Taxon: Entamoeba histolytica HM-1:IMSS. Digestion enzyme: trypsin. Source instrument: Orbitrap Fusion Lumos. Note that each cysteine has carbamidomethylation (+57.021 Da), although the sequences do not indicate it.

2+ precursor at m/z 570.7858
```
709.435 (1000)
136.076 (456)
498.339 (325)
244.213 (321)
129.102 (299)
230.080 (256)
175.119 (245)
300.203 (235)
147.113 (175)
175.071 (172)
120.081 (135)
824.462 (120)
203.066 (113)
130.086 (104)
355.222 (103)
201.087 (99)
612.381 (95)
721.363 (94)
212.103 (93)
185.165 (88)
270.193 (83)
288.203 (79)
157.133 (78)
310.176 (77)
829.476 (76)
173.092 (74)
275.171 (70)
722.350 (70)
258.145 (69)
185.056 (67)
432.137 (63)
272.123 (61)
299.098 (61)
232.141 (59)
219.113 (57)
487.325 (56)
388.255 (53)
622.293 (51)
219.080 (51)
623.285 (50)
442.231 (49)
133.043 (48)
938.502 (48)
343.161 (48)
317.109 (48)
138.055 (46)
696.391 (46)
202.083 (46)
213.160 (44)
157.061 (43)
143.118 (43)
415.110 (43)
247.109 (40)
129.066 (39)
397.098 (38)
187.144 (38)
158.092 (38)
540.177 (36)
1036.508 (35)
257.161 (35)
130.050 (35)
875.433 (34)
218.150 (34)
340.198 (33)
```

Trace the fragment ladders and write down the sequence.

Neutral precursor mass: 1139.557 Da, from m/z 570.7858 at charge 2+.

y series from the C-terminal end, starting value H2O + H+ (19.018):
y1 175.119: +156.101 = R
y2 288.203: +113.084 = L/I
y4 498.339: +210.136 = a gap (could be L/I + P, in either order)
y5 612.381: +114.042 = N
y6 709.435: +97.054 = P
y7 824.462: +115.027 = D
y8 938.502: +114.040 = N
Final y -> MH+: 202.06 = a gap (could be A + M, or D + S, in either order)

Start at 1.007 (a proton) and follow the b series from the N-terminus:
b2 203.066: +202.059 = a gap (could be A + M, or D + S, in either order)
b3 317.109: +114.043 = N
b4 432.137: +115.028 = D

Reading, N- to C-terminus: <gap 202.059>NDPN<gap 210.136>LR (unresolved stretches are given as masses). I and L are not distinguished.

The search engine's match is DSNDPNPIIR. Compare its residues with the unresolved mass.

- DS: calculated 202.059, observed 202.059
- PI: calculated 210.137, observed 210.136
Peptide mass: 1139.557 Da (calculated).

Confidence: confident
Labelled peaks: y1 at 175.12; y2 at 288.20; y4 at 498.34; y5 at 612.38; y6 at 709.44; y6 2+ at 355.22; y7 at 824.46; y8 at 938.50; b2 at 203.07; b3 at 317.11; b4 at 432.14; y1-NH3 at 158.09; y2-H2O at 270.19; b2-H2O at 185.06; b3-H2O at 299.10; b4-NH3 at 415.11; a2 at 175.07